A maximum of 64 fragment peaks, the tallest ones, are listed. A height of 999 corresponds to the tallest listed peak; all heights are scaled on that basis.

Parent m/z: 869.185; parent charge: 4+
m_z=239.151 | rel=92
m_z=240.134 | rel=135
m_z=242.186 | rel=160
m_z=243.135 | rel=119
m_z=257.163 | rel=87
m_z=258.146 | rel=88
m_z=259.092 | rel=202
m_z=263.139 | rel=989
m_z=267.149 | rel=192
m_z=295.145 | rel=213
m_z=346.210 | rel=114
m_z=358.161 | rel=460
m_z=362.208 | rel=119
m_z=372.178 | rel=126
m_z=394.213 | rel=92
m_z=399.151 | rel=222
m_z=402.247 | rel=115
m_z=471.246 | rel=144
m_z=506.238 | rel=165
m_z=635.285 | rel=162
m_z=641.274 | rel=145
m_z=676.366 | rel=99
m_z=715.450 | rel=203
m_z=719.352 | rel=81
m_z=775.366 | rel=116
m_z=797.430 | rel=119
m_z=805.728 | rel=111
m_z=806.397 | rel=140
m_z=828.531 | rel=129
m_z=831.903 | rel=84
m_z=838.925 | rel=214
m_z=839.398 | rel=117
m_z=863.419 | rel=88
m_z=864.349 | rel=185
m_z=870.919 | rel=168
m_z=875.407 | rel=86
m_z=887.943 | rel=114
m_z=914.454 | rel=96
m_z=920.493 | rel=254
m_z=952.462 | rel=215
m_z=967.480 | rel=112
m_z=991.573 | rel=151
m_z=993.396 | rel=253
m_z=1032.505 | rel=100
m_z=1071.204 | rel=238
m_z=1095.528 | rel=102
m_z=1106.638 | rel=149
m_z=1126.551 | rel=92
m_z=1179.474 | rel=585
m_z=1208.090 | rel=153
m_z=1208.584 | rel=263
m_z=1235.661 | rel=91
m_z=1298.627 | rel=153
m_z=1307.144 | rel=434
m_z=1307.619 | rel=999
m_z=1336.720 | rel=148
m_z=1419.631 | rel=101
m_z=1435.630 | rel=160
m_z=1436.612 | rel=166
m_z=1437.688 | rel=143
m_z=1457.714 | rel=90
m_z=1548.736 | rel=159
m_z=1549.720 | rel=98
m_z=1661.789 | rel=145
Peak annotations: 242.186 [internal LK], 243.135 [internal EL], 257.163 [y2-H2O], 258.146 [y2-NH3], 259.092 [internal EE], 263.139 [b2], 346.210 [y3], 358.161 [internal VEE], 362.208 [b3], 372.178 [internal EEL], 399.151 [internal PEGD], 471.246 [b8-NH3++], 506.238 [y4], 635.285 [y5], 641.274 [internal PEGDLE], 805.728 [y20+++], 839.398 [y21+++], 864.349 [y7], 887.943 [y14++], 914.454 [y23+++], 952.462 [y15++], 993.396 [y8], 1071.204 [y27+++], 1179.474 [y9], 1208.090 [y20++], 1208.584 [y20++ iso1], 1298.627 [y22-NH3++], 1307.144 [y22++], 1435.630 [y11], 1457.714 [b13], 1548.736 [y12], 1661.789 [y13]
Suggested sequence: VYVEELKPTPEGDLEILLQKWENDEC[Carbamidomethyl]AQK
Match probability: 0.99
Modified residues: carbamidomethylation on C26
Cleavages seen: 18 of 28
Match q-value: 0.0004

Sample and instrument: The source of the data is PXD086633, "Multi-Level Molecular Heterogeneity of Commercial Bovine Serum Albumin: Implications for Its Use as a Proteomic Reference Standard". Sample from Bos taurus. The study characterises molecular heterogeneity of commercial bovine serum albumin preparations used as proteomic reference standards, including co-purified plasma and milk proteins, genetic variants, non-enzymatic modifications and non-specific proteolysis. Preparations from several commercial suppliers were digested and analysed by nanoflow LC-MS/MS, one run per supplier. For digestion, trypsin was used. MS/MS on Q Exactive, fragmentation by HCD.